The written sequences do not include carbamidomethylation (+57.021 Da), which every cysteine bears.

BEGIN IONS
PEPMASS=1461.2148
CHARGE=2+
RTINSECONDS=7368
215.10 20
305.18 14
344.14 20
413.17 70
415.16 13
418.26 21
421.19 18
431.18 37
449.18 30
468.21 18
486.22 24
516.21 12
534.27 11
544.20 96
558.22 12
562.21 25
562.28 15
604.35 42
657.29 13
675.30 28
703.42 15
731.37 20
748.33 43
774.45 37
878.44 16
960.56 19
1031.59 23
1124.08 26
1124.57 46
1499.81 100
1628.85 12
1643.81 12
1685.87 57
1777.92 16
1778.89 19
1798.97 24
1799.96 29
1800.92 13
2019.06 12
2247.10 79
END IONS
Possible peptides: {"DVESMIPMGYIGEPEEIASVAVWLASK": 0.99}
Chemical formula: C131H205N29O42S2
Theoretical neutral mass: 2920.4238 Da
Precursor mass error: -3.0 ppm
Explained intensity: 77%
Bond coverage: 17 of 26
From protein: Glucose-1-dehydrogenase (BATR1942_20675, A0ABM5M4J9)
Position in protein: 208-234
Neutral mass: 2920.415 Da
Order not shown by the fragments: D1-V2, P7-M8, G9-Y10, P14-I17, S19-V20, A25-K27
Interpreted peaks: 215.10 = b2 | 305.18 = y3 | 344.14 = b3 | 413.17 = b4-H2O | 418.26 = y4 | 431.18 = b4 | 449.18 = int PMGY | 544.20 = b5-H2O | 562.21 = b5 | 604.35 = y5 | 657.29 = b6-H2O | 675.30 = b6 | 703.42 = y6 | 774.45 = y7 | 960.56 = y9 | 1031.59 = y10 | 1124.08 = y21++ | 1124.57 = y21++ iso1 | 1499.81 = y14 | 1628.85 = y15 | 1685.87 = y16 | 1798.97 = y17 | 1799.96 = y17 iso1 | 2019.06 = y19 | 2247.10 = y21

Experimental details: In terms of species, the sample is from Bacillus atrophaeus ATCC 9372. Recorded for this sample: strain: ATCC 9372; material: spores; extract: SDS-PAGE single band, trypsin digest. The peptides result from digestion with trypsin. Spectra were acquired on Q Exactive HF.